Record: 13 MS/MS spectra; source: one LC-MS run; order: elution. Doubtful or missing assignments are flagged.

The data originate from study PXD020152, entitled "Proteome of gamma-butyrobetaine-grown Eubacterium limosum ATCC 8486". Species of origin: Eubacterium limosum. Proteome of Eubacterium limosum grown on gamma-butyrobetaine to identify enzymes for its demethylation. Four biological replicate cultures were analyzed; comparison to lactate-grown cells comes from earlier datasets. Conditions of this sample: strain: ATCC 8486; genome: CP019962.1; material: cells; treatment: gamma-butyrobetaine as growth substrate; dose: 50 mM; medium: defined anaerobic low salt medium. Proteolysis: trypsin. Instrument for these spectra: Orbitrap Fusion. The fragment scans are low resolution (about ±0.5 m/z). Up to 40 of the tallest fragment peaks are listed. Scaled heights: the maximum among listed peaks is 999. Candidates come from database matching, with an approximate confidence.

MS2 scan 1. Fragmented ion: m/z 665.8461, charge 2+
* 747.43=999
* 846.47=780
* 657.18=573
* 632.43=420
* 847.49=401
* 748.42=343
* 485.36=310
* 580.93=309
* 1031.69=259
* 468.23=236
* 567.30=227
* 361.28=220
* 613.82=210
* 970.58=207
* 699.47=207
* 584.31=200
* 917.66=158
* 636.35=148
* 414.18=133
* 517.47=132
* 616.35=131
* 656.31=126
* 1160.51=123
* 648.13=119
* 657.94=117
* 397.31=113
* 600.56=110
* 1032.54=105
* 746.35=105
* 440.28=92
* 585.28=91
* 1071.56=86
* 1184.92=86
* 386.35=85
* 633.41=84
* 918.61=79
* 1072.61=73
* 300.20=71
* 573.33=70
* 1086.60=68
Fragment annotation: 361.28 y3, 517.47 y5, 632.43 y6, 747.43 y7, 846.47 y8, 917.66 y9, 1031.69 y10, 1160.51 y11, 580.93 y11^2+, 616.35 y12^2+, 300.20 b3, 414.18 b4, 485.36 b5, 584.31 b6, 699.47 b7, 970.58 b10, 1071.56 b11, 397.31 b4-NH3, 468.23 b5-NH3, 567.30 b6-NH3, 386.35 a4, 657.18 p-H2O^2+, 585.28 b6 isotope, 633.41 y6 isotope, 748.42 y7 isotope, 847.49 y8 isotope, 918.61 y9 isotope, 1032.54 y10 isotope, 1072.61 b11 isotope
Best match: VAENAVDN[Deamidated]GVTLK, 98%
Precursor error: +0.0 ppm
Bond coverage: 10 of 12
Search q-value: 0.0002
Order taken from the database: G9-V10, L12-K13

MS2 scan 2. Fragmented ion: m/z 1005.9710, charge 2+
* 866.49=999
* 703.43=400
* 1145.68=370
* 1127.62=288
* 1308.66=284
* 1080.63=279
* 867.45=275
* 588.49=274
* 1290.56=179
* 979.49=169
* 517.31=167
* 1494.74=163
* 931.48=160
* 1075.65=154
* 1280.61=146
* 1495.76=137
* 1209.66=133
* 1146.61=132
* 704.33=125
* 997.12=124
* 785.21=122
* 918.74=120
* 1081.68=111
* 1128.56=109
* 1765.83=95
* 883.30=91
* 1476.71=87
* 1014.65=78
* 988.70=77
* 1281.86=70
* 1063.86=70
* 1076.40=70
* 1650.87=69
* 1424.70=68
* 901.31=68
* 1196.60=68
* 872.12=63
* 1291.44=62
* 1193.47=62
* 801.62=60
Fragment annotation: 517.31 y5, 588.49 y6, 703.43 y7, 866.49 y8, 979.49 y9, 1080.63 y10, 1209.66 y11, 1280.61 y12, 785.21 y14^2+, 931.48 b8, 1145.68 b10, 1308.66 b11, 1494.74 b13, 1650.87 b15, 1765.83 b16, 1014.65 b9-H2O, 1127.62 b10-H2O, 1290.56 b11-H2O, 1476.71 b13-H2O, 997.12 p-H2O^2+, 704.33 y7 isotope, 867.45 y8 isotope, 1081.68 y10 isotope, 1146.61 b10 isotope, 1291.44 b11-H2O isotope, 1495.76 b13 isotope
Best match: LDVDQC[Carbamidomethyl]AETIYN[Deamidated]AGVDVK, 98%
Precursor error: +1.1 ppm
Bond coverage: 11 of 17
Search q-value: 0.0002
Protein's organism: Eubacterium limosum
Order taken from the database: L1-D4, Q5-C6, G14-V15, V17-K18

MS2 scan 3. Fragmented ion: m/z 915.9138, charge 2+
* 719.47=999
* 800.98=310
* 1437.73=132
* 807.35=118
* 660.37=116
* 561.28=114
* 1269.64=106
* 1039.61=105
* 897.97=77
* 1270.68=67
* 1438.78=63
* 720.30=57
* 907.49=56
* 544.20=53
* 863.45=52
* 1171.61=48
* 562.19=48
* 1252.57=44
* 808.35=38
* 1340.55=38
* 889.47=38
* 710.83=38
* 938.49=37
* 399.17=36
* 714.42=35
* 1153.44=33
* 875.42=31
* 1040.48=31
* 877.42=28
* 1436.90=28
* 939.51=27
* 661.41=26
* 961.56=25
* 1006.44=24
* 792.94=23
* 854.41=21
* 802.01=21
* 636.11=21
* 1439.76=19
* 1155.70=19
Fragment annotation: 561.28 y5, 660.37 y6, 807.35 y7, 938.49 y8, 1039.61 y9, 1269.64 y11, 1340.55 y12, 1437.73 y13, 719.47 y13^2+, 800.98 y14^2+, 1171.61 b10, 875.42 b8-H2O, 1006.44 b9-H2O, 1153.44 b10-H2O, 661.41 y6 isotope, 808.35 y7 isotope, 939.51 y8 isotope, 1040.48 y9 isotope, 1438.78 y13 isotope
Best match: ETYPAN[Deamidated]DTMFVGETVR, 85% or another sequence or form, 15%
Precursor error: -0.6 ppm
Bond coverage: 9 of 15
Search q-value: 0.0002
Order taken from the database: E1-T2, N6-D7, G12-R16

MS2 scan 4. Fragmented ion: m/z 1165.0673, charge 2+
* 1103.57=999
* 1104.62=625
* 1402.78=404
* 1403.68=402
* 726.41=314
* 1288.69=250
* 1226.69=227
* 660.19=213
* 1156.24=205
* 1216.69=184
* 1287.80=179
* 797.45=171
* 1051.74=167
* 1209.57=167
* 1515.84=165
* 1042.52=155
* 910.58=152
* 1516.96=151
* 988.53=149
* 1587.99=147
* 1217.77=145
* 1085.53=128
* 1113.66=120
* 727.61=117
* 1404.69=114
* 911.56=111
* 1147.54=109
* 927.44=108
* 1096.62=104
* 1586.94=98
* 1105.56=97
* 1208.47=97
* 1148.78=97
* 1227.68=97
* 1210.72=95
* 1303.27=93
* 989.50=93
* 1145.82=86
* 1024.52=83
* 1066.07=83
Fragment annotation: 988.53 y9, 1103.57 y10, 1216.69 y11, 1287.80 y12, 1402.78 y13, 1515.84 y14, 1586.94 y15, 1051.74 y20^2+, 927.44 b9, 1042.52 b10, 1113.66 b11, 1226.69 b12, 726.41 b7-NH3, 797.45 b8-NH3, 910.58 b9-NH3, 1024.52 b10-H2O, 1096.62 b11-NH3, 1209.57 b12-NH3, 1085.53 y10-H2O or a11, 1156.24 p-H2O^2+, 727.61 b7-NH3 isotope, 911.56 b9-NH3 isotope, 989.50 y9 isotope, 1104.62 y10 isotope, 1210.72 b12-NH3 isotope, 1217.77 y11 isotope, 1227.68 b12 isotope, 1403.68 y13 isotope, 1516.96 y14 isotope
Best match: QVNESNAAIDAIN[Deamidated]SQIADLDAR, 65% or QVNESNAAIDAINSQ[Deamidated]IADLDAR, 20% or another sequence or form, 15%

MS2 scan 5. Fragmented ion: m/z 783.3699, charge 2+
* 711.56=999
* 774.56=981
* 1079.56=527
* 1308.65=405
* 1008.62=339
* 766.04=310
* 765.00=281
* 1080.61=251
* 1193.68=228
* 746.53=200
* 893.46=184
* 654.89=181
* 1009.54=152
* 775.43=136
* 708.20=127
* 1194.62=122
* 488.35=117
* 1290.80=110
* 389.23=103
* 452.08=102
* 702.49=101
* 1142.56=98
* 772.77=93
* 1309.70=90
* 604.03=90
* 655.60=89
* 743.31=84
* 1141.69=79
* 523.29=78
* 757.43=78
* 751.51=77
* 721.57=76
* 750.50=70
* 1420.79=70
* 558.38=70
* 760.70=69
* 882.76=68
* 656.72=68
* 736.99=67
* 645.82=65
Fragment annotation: 389.23 y3, 488.35 y4, 746.53 y6, 893.46 y7, 1008.62 y8, 1079.56 y9, 1308.65 y11, 654.89 y11^2+, 711.56 y12^2+, 558.38 b6, 1290.80 b12, 702.49 y12-H2O^2+, 774.56 p-H2O^2+, 1009.54 y8 isotope, 1080.61 y9 isotope, 1309.70 y11 isotope
Best match: GSLNN[Deamidated]ADFEEVLEK, 60% or GSLN[Deamidated]NADFEEVLEK, 35%
Protein's organism: Eubacterium limosum

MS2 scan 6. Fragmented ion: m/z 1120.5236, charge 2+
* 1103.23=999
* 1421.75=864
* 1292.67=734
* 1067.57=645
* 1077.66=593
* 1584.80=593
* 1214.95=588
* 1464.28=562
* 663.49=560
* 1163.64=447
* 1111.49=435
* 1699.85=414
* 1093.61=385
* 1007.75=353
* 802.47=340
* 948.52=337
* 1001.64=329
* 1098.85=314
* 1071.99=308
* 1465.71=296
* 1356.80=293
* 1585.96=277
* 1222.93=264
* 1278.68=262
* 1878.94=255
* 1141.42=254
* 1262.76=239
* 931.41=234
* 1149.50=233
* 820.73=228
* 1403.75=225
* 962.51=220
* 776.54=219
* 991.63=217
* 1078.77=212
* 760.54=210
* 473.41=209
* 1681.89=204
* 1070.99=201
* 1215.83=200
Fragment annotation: 663.49 y6, 776.54 y7, 962.51 y8, 1077.66 y9, 1292.67 y11, 1421.75 y12, 1584.80 y13, 1699.85 y14, 1007.75 y17^2+, 948.52 b8, 1163.64 b10, 1278.68 b11, 1878.94 b16, 1403.75 y12-H2O, 1681.89 y14-H2O, 802.47 b7-NH3, 931.41 b8-NH3, 1111.49 p-H2O^2+, 1078.77 y9 isotope, 1585.96 y13 isotope
Best match: LLNEADYESQDWIN[Deamidated]SVQSK, 90% or LLNEADYESQDWINSVQ[Deamidated]SK, 5%
Precursor error: +2.0 ppm
Bond coverage: 10 of 18
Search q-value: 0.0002
Protein's organism: Eubacterium limosum
Order taken from the database: N3-A5, S9-Q10, N14-V16, Q17-K19

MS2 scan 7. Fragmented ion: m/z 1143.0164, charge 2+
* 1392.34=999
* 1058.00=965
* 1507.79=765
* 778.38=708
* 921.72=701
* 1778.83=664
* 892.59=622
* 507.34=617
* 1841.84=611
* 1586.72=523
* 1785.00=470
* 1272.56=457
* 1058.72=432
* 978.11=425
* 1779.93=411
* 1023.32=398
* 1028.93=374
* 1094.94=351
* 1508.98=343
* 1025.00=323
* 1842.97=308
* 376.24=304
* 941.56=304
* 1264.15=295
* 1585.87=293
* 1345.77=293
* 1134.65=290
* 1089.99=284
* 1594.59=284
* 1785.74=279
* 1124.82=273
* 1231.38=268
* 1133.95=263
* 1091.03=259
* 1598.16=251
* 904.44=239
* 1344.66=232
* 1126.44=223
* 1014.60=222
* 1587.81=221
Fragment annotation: 376.24 y3, 507.34 y4, 778.38 y7, 941.56 y8, 1586.72 y14, 1785.00 y16, 1841.84 y17, 921.72 y17^2+, 978.11 y18^2+, 1058.00 y19^2+, 1014.60 b10, 1231.38 b12, 1344.66 b13, 1507.79 b14, 1594.59 b15, 1778.83 b17, 1133.95 p-H2O^2+, 1508.98 b14 isotope, 1587.81 y14 isotope, 1779.93 b17 isotope, 1842.97 y17 isotope
Best match: VAC[Carbamidomethyl]IGPTGEQ[Deamidated]GC[Carbamidomethyl]LYSAIMNDK, 85% or another sequence or form, 15%
Precursor error: +0.4 ppm
Bond coverage: 12 of 20
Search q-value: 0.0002
Order taken from the database: V1-A2, P6-T7, G8-Q10, G11-C12, A16-I17, N19-K21

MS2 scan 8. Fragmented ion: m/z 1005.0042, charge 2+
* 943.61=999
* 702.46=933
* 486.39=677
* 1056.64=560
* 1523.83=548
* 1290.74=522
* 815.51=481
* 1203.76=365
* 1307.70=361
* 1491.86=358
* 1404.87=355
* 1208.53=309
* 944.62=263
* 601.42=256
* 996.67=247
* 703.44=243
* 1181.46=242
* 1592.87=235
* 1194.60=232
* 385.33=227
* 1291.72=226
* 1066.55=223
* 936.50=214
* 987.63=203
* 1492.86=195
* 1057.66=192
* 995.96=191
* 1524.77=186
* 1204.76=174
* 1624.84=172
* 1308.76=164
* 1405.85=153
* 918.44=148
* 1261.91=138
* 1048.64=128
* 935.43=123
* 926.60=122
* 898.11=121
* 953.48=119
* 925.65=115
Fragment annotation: 385.33 y3, 486.39 y4, 601.42 y5, 702.46 y6, 815.51 y7, 943.61 y8, 1056.64 y9, 1203.76 y10, 1290.74 y11, 1404.87 y12, 1491.86 y13, 1592.87 y14, 953.48 b9, 1066.55 b10, 1194.60 b11, 1307.70 b12, 1523.83 b14, 1624.84 b15, 925.65 y8-H2O, 926.60 y8-NH3, 935.43 b9-H2O, 936.50 b9-NH3, 1048.64 b10-H2O, 995.96 p-H2O^2+, 703.44 y6 isotope, 944.62 y8 isotope, 1057.66 y9 isotope, 1204.76 y10 isotope, 1291.72 y11 isotope, 1308.76 b12 isotope, 1405.85 y12 isotope, 1492.86 y13 isotope, 1524.77 b14 isotope
Best match: IN[Deamidated]GMTSNSFIQITDTPLR, 95%
Precursor error: +0.2 ppm
Bond coverage: 12 of 17
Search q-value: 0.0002
Order taken from the database: I1-M4, P16-R18

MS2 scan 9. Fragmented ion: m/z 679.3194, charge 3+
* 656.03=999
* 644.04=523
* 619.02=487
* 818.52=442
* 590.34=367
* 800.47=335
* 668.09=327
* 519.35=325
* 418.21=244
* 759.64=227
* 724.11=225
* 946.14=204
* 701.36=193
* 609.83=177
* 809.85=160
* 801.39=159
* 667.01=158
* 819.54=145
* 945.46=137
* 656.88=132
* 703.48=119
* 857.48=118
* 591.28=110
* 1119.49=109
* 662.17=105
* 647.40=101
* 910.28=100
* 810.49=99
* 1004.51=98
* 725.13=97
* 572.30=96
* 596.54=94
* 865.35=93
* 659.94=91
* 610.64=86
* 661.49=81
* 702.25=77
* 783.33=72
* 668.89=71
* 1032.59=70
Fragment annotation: 418.21 y4, 519.35 y5, 590.34 y6, 703.48 y7, 818.52 y8, 1032.59 y10, 619.02 y12^2+, 701.36 b6, 800.47 b7, 857.48 b8, 1004.51 b9, 1119.49 b10, 724.11 b13^2+, 759.64 b14^2+, 809.85 b15^2+, 910.28 b17^2+, 945.46 b18^2+, 783.33 b7-NH3, 609.83 b11^2+ or y12-H2O^2+, 591.28 y6 isotope, 702.25 b6 isotope, 801.39 b7 isotope, 819.54 y8 isotope
Best match: DDQN[Deamidated]NIVGFDVDLATEAAK, 45% or DDQNN[Deamidated]IVGFDVDLATEAAK, 40% or DDQ[Deamidated]NNIVGFDVDLATEAAK, 15%

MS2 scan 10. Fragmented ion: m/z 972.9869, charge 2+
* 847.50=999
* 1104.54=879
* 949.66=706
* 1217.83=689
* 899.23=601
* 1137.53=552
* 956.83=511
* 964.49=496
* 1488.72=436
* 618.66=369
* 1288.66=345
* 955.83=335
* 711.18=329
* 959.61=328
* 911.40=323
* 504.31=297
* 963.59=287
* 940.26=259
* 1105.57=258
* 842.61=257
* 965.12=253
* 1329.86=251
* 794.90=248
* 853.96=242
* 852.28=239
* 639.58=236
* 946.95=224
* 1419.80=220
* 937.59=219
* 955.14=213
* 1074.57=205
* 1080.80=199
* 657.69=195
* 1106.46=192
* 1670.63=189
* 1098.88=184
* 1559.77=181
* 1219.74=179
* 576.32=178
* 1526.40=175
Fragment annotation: 504.31 y4, 847.50 y7, 1104.54 y9, 1217.83 y10, 1288.66 y11, 1488.72 y13, 852.28 y15^2+, 1105.57 y9 isotope
Best match: LETIAEALEQN[Deamidated]DLDLEK, 75% or another sequence or form, 25%

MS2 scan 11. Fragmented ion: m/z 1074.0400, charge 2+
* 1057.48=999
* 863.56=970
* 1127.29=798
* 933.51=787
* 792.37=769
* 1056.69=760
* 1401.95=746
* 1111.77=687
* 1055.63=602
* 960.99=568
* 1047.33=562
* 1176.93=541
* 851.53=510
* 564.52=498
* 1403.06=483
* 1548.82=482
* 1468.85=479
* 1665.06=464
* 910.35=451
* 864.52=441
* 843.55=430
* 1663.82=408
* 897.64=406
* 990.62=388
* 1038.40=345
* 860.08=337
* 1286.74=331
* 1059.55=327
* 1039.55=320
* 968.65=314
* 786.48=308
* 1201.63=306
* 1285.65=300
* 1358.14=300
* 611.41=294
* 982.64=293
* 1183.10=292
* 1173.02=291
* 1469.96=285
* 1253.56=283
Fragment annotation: 564.52 y5, 792.37 y7, 863.56 y8, 1173.02 y11, 1286.74 y12, 1401.95 y13, 1548.82 y14, 1663.82 y15, 960.99 y17^2+, 1468.85 b13, 843.55 b7-H2O, 864.52 y8 isotope, 1403.06 y13 isotope, 1469.96 b13 isotope
Best match: LLQEN[Deamidated]FDNVPLALDTANMK, 90% or LLQ[Deamidated]ENFDNVPLALDTANMK, 5%
Precursor error: +1.8 ppm
Bond coverage: 10 of 18
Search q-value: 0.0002
Protein's organism: Eubacterium limosum
Order taken from the database: Q3-E4, V9-L11, T15-K19

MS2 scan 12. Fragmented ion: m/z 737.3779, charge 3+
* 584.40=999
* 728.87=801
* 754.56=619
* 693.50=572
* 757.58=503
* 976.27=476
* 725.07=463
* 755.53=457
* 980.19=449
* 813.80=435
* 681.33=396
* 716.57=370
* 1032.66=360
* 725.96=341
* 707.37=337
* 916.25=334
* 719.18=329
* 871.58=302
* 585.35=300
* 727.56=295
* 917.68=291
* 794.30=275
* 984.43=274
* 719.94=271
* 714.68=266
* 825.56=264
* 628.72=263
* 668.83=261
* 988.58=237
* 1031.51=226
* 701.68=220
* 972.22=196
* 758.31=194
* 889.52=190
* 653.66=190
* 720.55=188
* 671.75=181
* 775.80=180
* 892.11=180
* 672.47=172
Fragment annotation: 584.40 y5, 754.56 y7, 825.56 y8, 628.72 b11^2+, 693.50 b12^2+, 728.87 b13^2+, 757.58 b14^2+, 813.80 b15^2+, 976.27 b18^2+, 1032.66 b19^2+, 585.35 y5 isotope
Best match: DELN[Deamidated]NENLEALEAGLPNLLK, 20% or DELNN[Deamidated]ENLEALEAGLPNLLK, 20% or DELNNEN[Deamidated]LEALEAGLPNLLK, 10% or another sequence or form, 50%

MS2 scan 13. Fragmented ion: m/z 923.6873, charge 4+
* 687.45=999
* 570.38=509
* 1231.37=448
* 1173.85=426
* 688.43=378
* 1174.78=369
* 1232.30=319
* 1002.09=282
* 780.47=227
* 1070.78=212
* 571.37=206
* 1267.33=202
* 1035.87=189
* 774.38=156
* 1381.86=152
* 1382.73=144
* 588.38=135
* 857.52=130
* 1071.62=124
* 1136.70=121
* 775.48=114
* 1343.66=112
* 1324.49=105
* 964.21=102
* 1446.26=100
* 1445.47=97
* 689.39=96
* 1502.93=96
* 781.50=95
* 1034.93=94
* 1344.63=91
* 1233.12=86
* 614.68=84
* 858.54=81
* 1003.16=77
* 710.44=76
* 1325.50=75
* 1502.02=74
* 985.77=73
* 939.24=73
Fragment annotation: 687.45 y6, 857.52 y8, 710.44 y13^2+, 1173.85 y21^2+, 1231.37 y22^2+, 1267.33 y23^2+, 1324.49 y24^2+, 1035.87 b18^2+, 688.43 y6 isotope, 858.54 y8 isotope
Best match: MDVLLPLFDDADPTWELVAMTC[Carbamidomethyl]DN[Deamidated]AGIPNTVEK, 65% or MDVLLPLFDDADPTWELVAMTC[Carbamidomethyl]DNAGIPN[Deamidated]TVEK, 10% or MDVLLPLFDDADPTWELVAMTC[Carbamidomethyl]DNAGIPNTVEK with an M+1 precursor, 5% or another sequence or form, 20%